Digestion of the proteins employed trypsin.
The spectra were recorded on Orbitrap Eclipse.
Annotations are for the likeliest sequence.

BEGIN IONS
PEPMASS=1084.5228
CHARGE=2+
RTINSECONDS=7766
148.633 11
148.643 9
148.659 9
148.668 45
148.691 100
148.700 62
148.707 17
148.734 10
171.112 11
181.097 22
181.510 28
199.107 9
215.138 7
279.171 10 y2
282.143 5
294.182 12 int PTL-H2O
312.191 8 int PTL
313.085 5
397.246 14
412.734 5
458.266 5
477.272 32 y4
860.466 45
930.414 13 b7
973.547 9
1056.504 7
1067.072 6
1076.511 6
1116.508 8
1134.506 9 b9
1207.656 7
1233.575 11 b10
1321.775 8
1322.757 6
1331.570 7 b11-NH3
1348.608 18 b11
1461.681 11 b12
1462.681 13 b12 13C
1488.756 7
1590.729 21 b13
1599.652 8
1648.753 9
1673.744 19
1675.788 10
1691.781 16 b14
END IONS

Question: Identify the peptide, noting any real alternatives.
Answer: EYLC[Carbamidomethyl]NLHGFVDIETPTLF
P(correct): 0.99

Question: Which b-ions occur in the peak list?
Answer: b7, b9, b10, b11, b12, b13 and b14.